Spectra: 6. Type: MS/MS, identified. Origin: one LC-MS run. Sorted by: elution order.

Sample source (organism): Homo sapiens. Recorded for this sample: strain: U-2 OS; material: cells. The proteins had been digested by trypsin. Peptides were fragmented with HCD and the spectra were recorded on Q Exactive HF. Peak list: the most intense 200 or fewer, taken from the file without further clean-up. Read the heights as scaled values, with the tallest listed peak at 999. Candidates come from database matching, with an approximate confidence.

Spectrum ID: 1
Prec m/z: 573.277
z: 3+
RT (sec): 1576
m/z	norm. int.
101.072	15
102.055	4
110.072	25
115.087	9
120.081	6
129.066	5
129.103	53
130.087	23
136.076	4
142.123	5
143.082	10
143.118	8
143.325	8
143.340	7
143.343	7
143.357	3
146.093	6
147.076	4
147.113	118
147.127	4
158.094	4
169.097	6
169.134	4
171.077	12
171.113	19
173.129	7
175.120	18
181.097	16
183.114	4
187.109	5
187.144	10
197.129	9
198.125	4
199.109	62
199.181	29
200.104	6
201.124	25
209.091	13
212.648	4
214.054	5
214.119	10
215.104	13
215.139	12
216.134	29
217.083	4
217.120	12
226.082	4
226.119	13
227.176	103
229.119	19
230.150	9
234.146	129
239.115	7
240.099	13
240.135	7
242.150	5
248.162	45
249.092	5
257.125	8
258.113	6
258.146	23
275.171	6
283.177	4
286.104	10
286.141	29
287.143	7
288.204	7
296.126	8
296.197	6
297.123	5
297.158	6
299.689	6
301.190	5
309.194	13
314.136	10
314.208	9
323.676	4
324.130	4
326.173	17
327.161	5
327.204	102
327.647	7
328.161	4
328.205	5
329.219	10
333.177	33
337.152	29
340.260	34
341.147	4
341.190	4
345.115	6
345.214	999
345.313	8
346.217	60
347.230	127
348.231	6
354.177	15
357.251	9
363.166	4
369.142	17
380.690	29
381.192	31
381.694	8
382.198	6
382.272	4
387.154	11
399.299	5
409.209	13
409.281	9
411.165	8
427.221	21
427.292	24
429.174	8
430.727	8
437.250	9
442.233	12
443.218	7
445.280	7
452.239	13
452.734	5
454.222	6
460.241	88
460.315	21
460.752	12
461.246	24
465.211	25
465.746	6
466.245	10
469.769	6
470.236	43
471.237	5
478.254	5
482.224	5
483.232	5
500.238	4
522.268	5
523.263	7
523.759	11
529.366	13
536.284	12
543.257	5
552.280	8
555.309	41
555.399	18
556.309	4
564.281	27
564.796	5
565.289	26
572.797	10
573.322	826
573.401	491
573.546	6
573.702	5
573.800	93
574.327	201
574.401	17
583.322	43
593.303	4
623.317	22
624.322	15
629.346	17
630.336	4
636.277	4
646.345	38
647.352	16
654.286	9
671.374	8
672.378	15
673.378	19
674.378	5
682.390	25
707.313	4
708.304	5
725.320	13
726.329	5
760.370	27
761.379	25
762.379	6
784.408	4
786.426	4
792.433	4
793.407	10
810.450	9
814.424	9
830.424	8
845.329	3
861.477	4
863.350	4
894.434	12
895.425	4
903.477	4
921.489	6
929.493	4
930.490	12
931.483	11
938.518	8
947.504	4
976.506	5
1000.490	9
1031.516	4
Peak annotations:
ion	m/z
y1 +K	147.113
y2 +T	248.162
y4 +TE	478.254
y6 +PA	646.345
y6++	323.676
y8 +TM(+15.99)	894.434
b4	429.174
b6 +PQ	654.286
b7 +A	725.320
y1-H2O	129.103
y1-NH3	130.087
y2-H2O	230.150
y4-H2O	460.241
y8-CH4SO	830.424
y9-CH4SO	929.493
y10-H2O++	523.759
b2-NH3	226.082
b3-NH3	297.123
b4-H2O	411.165
b6-H2O	636.277
b7-H2O	707.313
b7-NH3	708.304
a1	101.072
E immonium	102.055
y4-H2O isotope	461.246
y6 isotope	647.352
b7 isotope	726.329
Matches:
* QNADPQAVTM(+15.99)PATETK, very likely

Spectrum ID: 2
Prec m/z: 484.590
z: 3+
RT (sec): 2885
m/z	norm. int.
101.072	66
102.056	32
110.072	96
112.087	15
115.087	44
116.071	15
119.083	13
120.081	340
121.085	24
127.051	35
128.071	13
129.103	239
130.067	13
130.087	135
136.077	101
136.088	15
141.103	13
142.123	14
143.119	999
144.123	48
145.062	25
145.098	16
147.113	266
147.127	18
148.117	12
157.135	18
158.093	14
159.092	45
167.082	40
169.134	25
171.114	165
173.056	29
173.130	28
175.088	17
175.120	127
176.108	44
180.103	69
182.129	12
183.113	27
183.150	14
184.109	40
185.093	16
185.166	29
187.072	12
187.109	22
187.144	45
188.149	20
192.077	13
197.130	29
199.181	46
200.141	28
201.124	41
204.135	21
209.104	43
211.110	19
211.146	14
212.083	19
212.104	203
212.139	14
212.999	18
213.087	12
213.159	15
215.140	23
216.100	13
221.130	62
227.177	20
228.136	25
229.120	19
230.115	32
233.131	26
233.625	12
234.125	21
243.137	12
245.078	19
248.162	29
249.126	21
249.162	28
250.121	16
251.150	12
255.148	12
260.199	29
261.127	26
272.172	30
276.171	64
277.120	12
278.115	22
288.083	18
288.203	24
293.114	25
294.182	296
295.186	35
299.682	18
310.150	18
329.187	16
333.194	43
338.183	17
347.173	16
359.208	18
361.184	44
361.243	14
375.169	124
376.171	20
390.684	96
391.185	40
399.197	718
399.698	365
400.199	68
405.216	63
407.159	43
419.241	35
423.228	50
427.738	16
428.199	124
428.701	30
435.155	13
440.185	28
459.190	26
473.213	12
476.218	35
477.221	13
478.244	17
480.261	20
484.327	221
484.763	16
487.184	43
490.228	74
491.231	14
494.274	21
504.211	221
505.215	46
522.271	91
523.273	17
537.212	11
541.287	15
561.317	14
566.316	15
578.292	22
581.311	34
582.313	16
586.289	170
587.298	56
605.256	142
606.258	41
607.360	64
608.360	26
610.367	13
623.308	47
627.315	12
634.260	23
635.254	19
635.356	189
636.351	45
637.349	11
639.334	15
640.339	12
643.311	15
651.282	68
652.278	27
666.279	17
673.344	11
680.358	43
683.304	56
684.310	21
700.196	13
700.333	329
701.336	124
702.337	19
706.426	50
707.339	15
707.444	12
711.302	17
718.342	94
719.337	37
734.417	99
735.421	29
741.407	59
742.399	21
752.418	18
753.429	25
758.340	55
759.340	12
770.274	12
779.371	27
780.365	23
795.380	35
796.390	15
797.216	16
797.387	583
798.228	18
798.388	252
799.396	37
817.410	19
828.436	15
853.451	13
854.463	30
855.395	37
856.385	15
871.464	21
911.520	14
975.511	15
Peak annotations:
ion	m/z
y1 +R	175.120
y3 +AD	361.184
y4 +E	490.228
y5 +D	605.256
y6 +L	718.342
y7 +V	817.410
b3 +RTT	359.208
b4 +Y	522.271
b5 +L	635.356
b6 +V	734.417
y1-NH3	158.093
y6-H2O	700.333
a4	494.274
a5	607.360
a6	706.426
E immonium	102.056
R-NH3 immonium	112.087
Y immonium	136.077
y4 isotope	491.231
b4 isotope	523.273
y5 isotope	606.258
a5 isotope	608.360
y6-H2O isotope	701.336
y6-H2O 2nd isotope	702.337
b6 isotope	735.421
Matches:
* RTTYLVLDEADR, near certain

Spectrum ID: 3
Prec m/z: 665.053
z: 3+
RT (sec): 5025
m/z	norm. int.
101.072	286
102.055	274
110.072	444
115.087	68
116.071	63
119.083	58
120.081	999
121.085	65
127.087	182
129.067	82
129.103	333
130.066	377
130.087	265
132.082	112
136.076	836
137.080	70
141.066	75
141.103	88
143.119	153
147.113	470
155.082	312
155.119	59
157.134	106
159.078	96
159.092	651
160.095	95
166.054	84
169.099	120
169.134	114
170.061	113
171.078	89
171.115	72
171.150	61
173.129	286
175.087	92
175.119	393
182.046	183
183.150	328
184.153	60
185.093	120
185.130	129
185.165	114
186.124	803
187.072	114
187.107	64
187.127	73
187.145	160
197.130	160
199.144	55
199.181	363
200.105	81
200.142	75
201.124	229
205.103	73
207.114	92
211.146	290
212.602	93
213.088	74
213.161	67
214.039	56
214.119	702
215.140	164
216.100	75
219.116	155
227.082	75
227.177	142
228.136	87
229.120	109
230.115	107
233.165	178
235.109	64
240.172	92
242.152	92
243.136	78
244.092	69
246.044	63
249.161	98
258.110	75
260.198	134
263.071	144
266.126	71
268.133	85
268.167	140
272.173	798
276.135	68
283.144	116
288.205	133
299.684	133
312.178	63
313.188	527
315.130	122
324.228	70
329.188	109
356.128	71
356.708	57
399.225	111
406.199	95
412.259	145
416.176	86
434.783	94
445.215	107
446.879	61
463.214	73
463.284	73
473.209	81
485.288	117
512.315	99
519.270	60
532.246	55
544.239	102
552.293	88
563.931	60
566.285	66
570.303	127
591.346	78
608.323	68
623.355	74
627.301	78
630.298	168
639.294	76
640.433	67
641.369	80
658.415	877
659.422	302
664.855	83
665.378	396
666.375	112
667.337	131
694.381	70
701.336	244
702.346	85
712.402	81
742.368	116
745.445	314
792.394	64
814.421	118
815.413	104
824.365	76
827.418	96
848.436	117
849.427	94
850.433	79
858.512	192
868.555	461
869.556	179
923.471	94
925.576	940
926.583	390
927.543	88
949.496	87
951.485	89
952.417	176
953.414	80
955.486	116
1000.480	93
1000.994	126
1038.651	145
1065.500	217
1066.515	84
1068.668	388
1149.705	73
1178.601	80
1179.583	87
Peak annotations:
ion	m/z
y1 +K	147.113
y2 +I	260.198
y3++ +L	187.145
y6 +PST	658.415
y8 +PL	868.555
y8++	434.783
y9 +G	925.576
y10 +I	1038.651
b2 +NV	214.119
b3 +V	313.188
b4 +V	412.259
b6 +TQ	641.369
b7 +A	712.402
b8 +D	827.418
b9 +Q	955.486
y1-H2O	129.103
y1-NH3	130.087
y11-NH3	1149.705
b6-H2O	623.355
a2	186.124
int IGP	268.167
int QAD	315.130
int LPST	399.225
int TQAD	416.176
Q immonium	101.072
a2 isotope	187.127
y6 isotope	659.422
y8 isotope	869.556
y9 isotope	926.583
Matches:
* NVVVTQADQIGPLPSTLIK, near certain

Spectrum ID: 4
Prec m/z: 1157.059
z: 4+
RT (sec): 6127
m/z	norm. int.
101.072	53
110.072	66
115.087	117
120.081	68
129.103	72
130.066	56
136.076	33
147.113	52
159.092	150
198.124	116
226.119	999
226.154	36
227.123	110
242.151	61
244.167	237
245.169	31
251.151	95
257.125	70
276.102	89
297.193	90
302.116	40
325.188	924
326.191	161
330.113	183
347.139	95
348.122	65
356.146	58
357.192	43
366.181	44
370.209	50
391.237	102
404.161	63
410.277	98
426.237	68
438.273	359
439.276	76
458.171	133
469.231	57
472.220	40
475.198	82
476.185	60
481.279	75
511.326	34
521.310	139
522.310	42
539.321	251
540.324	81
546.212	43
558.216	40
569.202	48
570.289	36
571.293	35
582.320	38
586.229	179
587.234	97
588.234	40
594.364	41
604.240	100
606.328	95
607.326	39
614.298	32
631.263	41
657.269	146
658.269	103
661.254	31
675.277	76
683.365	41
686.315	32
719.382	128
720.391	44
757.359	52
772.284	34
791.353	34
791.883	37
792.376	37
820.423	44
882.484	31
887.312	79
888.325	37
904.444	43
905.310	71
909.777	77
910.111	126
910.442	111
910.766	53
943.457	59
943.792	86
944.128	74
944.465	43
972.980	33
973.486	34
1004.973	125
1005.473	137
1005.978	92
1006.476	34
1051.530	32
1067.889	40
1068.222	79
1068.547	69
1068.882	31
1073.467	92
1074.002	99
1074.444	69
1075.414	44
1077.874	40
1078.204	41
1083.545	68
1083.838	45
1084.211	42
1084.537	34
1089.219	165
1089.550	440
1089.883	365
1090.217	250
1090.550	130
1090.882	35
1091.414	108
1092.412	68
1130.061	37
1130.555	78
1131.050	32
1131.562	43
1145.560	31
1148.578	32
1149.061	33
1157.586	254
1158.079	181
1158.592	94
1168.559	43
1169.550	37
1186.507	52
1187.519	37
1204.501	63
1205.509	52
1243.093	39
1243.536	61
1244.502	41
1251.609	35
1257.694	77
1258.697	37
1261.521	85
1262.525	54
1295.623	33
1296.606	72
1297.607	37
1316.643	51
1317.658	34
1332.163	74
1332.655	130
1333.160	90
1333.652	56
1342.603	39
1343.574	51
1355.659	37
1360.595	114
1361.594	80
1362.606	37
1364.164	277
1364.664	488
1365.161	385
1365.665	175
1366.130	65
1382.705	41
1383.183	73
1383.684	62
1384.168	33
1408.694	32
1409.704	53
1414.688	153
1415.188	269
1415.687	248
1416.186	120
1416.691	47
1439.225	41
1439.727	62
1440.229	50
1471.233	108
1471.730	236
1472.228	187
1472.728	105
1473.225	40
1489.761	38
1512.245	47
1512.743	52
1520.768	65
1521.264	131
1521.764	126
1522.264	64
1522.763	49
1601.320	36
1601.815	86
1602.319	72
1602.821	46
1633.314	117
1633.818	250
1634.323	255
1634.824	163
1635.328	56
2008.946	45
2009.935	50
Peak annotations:
ion	m/z
y1 +K	147.113
y2 +P	244.167
y3 +F	391.237
y5 +SQ	606.328
y7 +YL	882.484
y9 +M(+15.99)T	1130.555
y11 +SV	1316.643
y13++ +EH	791.883
y17	2008.946
y17++	1004.973
y19++ +IH	1130.061
y23++	1364.164
y23+++	909.777
y24++ +T	1414.688
y24+++	943.457
y25++ +I	1471.233
y26++ +V	1520.768
y28++ +PQ	1633.314
y28+++	1089.219
b3 +EAM(+15.99)	348.122
b4 +Q	476.185
b5 +Q	604.240
b6 +A	675.277
b9 +DDW	1091.414
b10 +L	1204.501
b11 +G	1261.521
b12 +V	1360.595
y1-H2O	129.103
y2-H2O	226.154
y17-CH4SO++	972.980
y23-CH4SO++	1332.163
y23-NH3++	1355.659
y25-CH4SO++	1439.225
y26-NH3++	1512.245
y28-CH4SO++	1601.320
b3-H2O	330.113
b4-H2O	458.171
b5-H2O	586.229
b6-H2O	657.269
b7-H2O	772.284
b8-H2O	887.312
b10-H2O	1186.507
b11-NH3	1244.502
b12-H2O	1342.603
b12-NH3	1343.574
int VPQ	325.188
int AM(+15.99)Q	347.139
int PEE	356.146
int WLG	357.192
int M(+15.99)QQ	404.161
int PQVI	438.273
int PEEI	469.231
int DWLG	472.220
int AM(+15.99)QQ	475.198
int PQVIT	539.321
int PEEII	582.320
Q immonium	101.072
H immonium	110.072
F immonium	120.081
Y immonium	136.076
W immonium	159.092
y2 isotope	245.169
int VPQ isotope	326.191
int PQVI isotope	439.276
int PQVIT isotope	540.324
b5-H2O isotope	587.234
b5-H2O 2nd isotope	588.234
b6-H2O isotope	658.269
y23+++ isotope	910.111
y23+++ 2nd isotope	910.442
y24+++ isotope	943.792
y24+++ 2nd isotope	944.128
y24+++ 3rd isotope	944.465
y17-CH4SO++ isotope	973.486
y17++ isotope	1005.473
y17++ 2nd isotope	1005.978
y17++ 3rd isotope	1006.476
y28+++ isotope	1089.550
y28+++ 2nd isotope	1089.883
y28+++ 3rd isotope	1090.217
b9 isotope	1092.412
y9 isotope	1131.562
b10-H2O isotope	1187.519
b10 isotope	1205.509
b11 isotope	1262.525
y11 isotope	1317.658
y23-CH4SO++ isotope	1332.655
y23-CH4SO++ 2nd isotope	1333.160
y23-CH4SO++ 3rd isotope	1333.652
b12 isotope	1361.594
b12 2nd isotope	1362.606
y23++ isotope	1364.664
y23++ 2nd isotope	1365.161
y23++ 3rd isotope	1365.665
y24++ isotope	1415.188
y24++ 2nd isotope	1415.687
y24++ 3rd isotope	1416.186
y25-CH4SO++ isotope	1439.727
y25-CH4SO++ 2nd isotope	1440.229
y25++ isotope	1471.730
y25++ 2nd isotope	1472.228
y25++ 3rd isotope	1472.728
y26-NH3++ isotope	1512.743
y26++ isotope	1521.264
y26++ 2nd isotope	1521.764
y26++ 3rd isotope	1522.264
y28-CH4SO++ isotope	1601.815
y28-CH4SO++ 2nd isotope	1602.319
y28-CH4SO++ 3rd isotope	1602.821
y28++ isotope	1633.818
y28++ 2nd isotope	1634.323
y28++ 3rd isotope	1634.824
y17 isotope	2009.935
Matches:
* EAM(+15.99)QQADDWLGVPQVITPEEIIHPDVDEHSVM(+15.99)TYLSQFPK, very likely

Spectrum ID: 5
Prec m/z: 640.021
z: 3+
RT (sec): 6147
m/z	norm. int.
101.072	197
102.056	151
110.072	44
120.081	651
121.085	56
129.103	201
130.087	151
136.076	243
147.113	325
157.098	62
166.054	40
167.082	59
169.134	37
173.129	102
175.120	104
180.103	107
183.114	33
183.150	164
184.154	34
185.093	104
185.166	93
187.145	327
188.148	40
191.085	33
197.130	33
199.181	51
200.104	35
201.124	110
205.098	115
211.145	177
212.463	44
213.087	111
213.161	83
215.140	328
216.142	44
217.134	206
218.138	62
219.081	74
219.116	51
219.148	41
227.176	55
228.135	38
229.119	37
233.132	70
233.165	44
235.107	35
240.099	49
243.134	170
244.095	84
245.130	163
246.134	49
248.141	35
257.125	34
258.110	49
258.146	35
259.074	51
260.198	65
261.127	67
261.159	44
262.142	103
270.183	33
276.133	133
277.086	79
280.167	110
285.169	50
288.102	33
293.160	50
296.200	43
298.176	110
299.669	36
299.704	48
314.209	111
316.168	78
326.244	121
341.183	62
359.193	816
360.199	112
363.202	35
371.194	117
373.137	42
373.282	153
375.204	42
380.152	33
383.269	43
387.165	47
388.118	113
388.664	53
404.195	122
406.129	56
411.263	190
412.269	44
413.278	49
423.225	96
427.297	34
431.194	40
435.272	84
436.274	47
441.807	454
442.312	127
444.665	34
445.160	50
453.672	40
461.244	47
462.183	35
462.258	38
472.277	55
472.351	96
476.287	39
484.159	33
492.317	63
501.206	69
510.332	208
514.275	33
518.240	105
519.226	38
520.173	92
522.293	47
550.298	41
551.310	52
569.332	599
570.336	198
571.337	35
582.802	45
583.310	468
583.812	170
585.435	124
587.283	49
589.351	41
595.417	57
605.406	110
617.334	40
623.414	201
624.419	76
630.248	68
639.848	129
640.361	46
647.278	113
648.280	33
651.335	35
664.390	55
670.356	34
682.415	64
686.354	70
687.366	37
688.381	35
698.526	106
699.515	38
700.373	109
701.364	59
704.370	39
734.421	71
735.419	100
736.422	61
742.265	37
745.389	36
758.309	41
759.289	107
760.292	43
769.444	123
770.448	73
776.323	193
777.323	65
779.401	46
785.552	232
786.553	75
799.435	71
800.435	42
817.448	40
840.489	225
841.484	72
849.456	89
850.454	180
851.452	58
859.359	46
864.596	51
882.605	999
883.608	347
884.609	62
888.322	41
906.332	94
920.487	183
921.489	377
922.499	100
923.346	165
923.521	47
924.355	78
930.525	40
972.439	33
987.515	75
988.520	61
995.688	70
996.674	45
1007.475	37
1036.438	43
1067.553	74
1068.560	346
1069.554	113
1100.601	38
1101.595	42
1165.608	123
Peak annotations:
ion	m/z
y1 +K	147.113
y2 +L	260.198
y3 +L	373.282
y3++	187.145
y4 +V	472.351
y5 +L	585.435
y6 +I	698.526
y7 +S	785.552
y8 +P	882.605
y8++	441.807
y9 +L	995.688
b2 +FG	205.098
b3 +A	276.133
b4 +Q	404.195
b5 +N	518.240
b6 +E	647.278
b7 +E	776.323
b9 +M(+15.99)L	1036.438
y1-H2O	129.103
y1-NH3	130.087
y8-H2O	864.596
b4-NH3	387.165
b5-NH3	501.206
b6-NH3	630.248
b7-H2O	758.309
b7-NH3	759.289
b8-CH4SO	859.359
b8-NH3	906.332
b9-CH4SO	972.439
a3	248.141
int GAQ	257.125
int LPS-H2O	280.167
int SIL-H2O	296.200
int LPS	298.176
int SIL	314.209
int ILV	326.244
int NEE	373.137
int EEM(+15.99)-H2O	388.118
int EEM(+15.99)	406.129
int LPSI	411.263
int SILV	413.278
int PSILV	510.332
int NEEM(+15.99)	520.173
int PSILVL	623.414
Q immonium	101.072
E immonium	102.056
F immonium	120.081
F immonium isotope	121.085
int LPSI isotope	412.269
y8++ isotope	442.312
int PSILVL isotope	624.419
b6 isotope	648.280
b7-NH3 isotope	760.292
b7 isotope	777.323
y7 isotope	786.553
y8 isotope	883.608
y8 2nd isotope	884.609
Matches:
* FGAQNEEM(+15.99)LPSILVLLK, near certain

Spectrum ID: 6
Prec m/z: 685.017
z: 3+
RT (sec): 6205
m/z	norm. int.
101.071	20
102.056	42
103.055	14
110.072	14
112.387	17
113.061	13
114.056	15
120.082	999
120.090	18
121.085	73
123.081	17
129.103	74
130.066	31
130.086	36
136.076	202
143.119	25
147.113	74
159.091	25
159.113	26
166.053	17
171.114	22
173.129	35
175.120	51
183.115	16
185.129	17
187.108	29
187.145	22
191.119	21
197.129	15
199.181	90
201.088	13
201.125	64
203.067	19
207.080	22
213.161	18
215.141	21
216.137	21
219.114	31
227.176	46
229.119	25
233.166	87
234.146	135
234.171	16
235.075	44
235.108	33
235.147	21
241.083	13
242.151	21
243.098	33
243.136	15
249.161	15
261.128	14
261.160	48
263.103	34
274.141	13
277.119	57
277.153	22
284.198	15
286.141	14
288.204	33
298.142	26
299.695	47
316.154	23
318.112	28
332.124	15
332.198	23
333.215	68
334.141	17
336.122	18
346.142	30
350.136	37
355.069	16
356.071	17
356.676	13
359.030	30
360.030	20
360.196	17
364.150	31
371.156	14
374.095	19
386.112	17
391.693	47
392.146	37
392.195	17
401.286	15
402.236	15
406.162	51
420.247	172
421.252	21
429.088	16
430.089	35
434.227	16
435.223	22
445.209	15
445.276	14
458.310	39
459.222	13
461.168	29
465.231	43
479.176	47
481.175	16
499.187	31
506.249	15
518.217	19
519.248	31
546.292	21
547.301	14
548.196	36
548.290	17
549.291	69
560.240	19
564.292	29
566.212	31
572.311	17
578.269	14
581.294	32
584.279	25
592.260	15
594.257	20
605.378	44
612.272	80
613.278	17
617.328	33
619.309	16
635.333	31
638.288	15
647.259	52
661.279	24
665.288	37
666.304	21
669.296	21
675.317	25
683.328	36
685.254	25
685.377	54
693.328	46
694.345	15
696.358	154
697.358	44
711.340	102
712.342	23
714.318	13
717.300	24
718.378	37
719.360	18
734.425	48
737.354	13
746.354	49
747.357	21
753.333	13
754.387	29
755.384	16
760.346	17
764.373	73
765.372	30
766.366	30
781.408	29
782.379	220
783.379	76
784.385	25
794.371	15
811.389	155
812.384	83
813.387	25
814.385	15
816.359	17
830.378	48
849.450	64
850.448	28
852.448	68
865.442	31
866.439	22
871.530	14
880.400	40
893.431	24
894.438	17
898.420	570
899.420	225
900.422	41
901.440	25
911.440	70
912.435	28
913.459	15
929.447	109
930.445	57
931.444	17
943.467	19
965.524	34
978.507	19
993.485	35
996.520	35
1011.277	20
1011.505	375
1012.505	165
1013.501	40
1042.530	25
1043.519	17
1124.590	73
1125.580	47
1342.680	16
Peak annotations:
ion	m/z
y1 +K	147.113
y2 +S	234.146
y3 +V	333.215
y4 +S	420.247
y5 +E	549.291
y6 +F	696.358
y7 +D	811.389
y8 +S	898.420
y9 +I	1011.505
y10 +I	1124.590
b2 +M(+15.99)S	235.075
b3 +T	336.122
b4 +Y	499.187
b5 +L	612.272
b6 +V	711.340
b7 +A	782.379
b8 +F	929.447
b9 +I	1042.530
y1-H2O	129.103
y1-NH3	130.086
y2-H2O	216.137
y4-H2O	402.236
y8-H2O	880.400
y9-H2O	993.485
b3-H2O	318.112
b4-H2O	481.175
b5-H2O	594.257
b6-H2O	693.328
b7-CH4SO	718.378
b7-H2O	764.373
b8-H2O	911.440
a2	207.080
a5	584.279
a7	754.387
int VA-CO	143.119
int SV-CO	159.113
int VA	171.114
int IS-CO	173.129
int IS-H2O	183.115
int SV	187.108
int AF-CO	191.119
int II-CO	199.181
int IS	201.125
int SD	203.067
int LV	213.161
int AF	219.114
int II	227.176
int FI-CO	233.166
int DF-CO	235.108
int YL-CO	249.161
int FI	261.160
int DF	263.103
int SVS	274.141
int FE	277.119
int YL	277.153
int LVA	284.198
int ISD-H2O	298.142
int ISD	316.154
int SDF-H2O	332.124
int AFI	332.198
int FES-H2O	346.142
int SDF	350.136
int FES	364.150
int DFE	392.146
int SDFE	479.176
E immonium	102.056
F immonium	120.082
Y immonium	136.076
F immonium isotope	121.085
int FI-CO isotope	234.171
y4 isotope	421.252
b5 isotope	613.278
y6 isotope	697.358
b6 isotope	712.342
a7 isotope	755.384
b7-H2O isotope	765.372
b7 isotope	783.379
b7 2nd isotope	784.385
y8 isotope	899.420
y8 2nd isotope	900.422
b8-H2O isotope	912.435
b8 isotope	930.445
b8 2nd isotope	931.444
y9 isotope	1012.505
y9 2nd isotope	1013.501
Matches:
* M(+15.99)STYLVAFIISDFESVSK, near certain